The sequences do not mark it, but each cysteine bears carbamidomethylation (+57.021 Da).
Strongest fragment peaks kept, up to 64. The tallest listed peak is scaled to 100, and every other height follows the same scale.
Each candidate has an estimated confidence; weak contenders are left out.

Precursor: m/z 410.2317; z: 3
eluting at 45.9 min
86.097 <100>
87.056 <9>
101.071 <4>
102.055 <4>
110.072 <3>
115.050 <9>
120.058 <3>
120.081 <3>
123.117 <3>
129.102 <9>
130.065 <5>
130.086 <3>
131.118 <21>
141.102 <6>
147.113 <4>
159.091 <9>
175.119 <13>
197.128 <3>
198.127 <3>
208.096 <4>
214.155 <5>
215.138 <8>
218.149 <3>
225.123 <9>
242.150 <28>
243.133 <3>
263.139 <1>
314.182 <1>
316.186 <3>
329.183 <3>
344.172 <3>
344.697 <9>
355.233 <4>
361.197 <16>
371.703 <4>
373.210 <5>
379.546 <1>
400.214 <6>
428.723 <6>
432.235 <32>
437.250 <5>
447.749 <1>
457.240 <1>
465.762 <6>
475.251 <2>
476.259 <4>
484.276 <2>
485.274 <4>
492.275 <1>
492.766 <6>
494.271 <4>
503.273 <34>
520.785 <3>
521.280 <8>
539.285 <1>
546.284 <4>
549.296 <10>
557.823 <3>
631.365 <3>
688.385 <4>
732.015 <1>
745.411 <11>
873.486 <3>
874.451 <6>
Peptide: LQLEK(+114.04)AAWR
Estimated probability: 99%
PTMs: a diglycine remnant of ubiquitin on K5 | Chemical formula: C55H89N17O15 | Precursor error: +0.7 ppm | Explained intensity: 65% | Source protein: Ubiquitin carboxyl-terminal hydrolase 48 (Usp48, Q3V0C5) | Organism: Mus musculus | Measured neutral mass: 1227.673 Da
Identified fragments: imm(L/I) (86.10); imm(Q) (101.07); imm(E) (102.06); imm(W) (159.09); y1 (175.12); a2 (214.16); internal LE-CO (215.14); b2-NH3 (225.12); b2 (242.15); internal LE (243.13); internal K(+114.04)A (314.18); y2-NH3 (344.17); b3 (355.23); y2 (361.20); y5 2+ (373.21); y6-H2O 2+ (428.72); y3 (432.24); b4 (484.28); internal LEK(+114.04) (485.27); y7 2+ (494.27); y4 (503.27); y8-H2O 2+ (549.30); y5 (745.41); y6 (874.45)

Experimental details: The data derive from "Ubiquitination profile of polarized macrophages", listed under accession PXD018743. The biological material was derived from Mus musculus. Protease for the digest: trypsin. Spectra were acquired by HCD fragmentation; the instrument was Q Exactive.